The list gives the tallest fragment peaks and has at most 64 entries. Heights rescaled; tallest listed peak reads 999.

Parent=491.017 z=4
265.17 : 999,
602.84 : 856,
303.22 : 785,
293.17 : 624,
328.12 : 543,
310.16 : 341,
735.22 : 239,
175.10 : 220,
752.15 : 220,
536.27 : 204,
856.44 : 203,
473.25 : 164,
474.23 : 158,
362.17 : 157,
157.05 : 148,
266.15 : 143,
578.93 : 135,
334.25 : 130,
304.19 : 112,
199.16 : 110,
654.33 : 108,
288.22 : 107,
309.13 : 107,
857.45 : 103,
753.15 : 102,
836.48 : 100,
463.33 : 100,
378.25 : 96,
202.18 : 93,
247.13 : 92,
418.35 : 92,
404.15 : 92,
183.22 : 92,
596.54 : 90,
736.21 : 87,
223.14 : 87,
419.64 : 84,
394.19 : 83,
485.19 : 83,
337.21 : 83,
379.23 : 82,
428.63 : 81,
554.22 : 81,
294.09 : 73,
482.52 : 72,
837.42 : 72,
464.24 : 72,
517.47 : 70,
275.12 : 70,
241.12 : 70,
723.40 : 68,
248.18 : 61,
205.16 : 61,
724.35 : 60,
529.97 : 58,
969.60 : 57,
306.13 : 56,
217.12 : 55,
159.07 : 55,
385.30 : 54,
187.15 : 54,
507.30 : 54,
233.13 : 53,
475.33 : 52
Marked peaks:
  303.22 y2
  328.12 y5^2 or a5
  735.22 y13^2
  175.10 y1
  536.27 y14^3
  856.44 y7
  157.05 b2
  578.93 y16^3
  654.33 y5
  857.45 y7 iso1
  247.13 b6^2
  418.35 y3
  969.60 y8
  385.30 y6^2
Likeliest peptide: GVAGAHGLLCLLSDHVDKR
Confidence: 0.99
Calculated mass: 1960.0313 Da
Explained intensity: 30%
Bonds covered: 11 of 18
Species: Homo sapiens
Observed mass: 1960.039 Da

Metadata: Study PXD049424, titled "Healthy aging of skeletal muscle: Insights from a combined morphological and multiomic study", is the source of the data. The sample originates from Homo sapiens. The sample: material: skeletal muscle biopsy; clinical group: healthy (no neuromuscular disorder); extract: whole tissue protein lysate, tryptic digest. Digest: trypsin. The peptide ions were fragmented by HCD; the mass spectrometer was Orbitrap Fusion Lumos. MS2 resolution: low (0.5 m/z tolerance).